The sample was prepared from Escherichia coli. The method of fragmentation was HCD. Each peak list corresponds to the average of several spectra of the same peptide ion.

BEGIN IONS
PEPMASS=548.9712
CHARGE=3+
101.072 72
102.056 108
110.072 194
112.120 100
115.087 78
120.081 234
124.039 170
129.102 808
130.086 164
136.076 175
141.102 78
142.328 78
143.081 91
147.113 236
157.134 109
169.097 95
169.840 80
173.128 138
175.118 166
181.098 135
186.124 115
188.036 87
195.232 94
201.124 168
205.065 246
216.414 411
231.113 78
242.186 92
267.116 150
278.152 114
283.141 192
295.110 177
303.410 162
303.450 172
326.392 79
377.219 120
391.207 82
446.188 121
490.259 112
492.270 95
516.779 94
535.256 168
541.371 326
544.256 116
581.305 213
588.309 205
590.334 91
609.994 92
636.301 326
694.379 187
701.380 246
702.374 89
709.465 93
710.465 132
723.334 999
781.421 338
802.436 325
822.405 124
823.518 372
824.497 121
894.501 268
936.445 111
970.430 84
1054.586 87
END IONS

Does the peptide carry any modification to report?
Modifications to report: none.

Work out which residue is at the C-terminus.
Lysine (K).

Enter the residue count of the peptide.
Length: 15 residues.

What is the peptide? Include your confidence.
{"LKLSVPANVSTEQMK": "firm, 99%"}

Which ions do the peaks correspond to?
{"101.072": "imm. Q", "102.056": "imm. E", "129.102": "y1-18", "130.086": "y1-17", "147.113": "y1", "242.186": "b2", "278.152": "y2", "283.141": "int. PAN", "446.188": "int. STEQ", "535.256": "y4", "541.371": "b5", "544.256": "y10-17(2+)", "636.301": "y5", "702.374": "y13(2+)", "709.465": "b7", "723.334": "y6", "822.405": "y7", "936.445": "y8"}

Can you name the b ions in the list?
b2, b5 and b7.

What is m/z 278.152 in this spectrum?
What appears at m/z 278.152 is y2, namely the last 2 residues (MK), charge 1+.

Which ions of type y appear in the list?
y1, y2, y4, y5, y6, y7, y8 and y13.

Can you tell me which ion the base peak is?
It is y6 at m/z 723.334: the last 6 residues (STEQMK), charge 1+.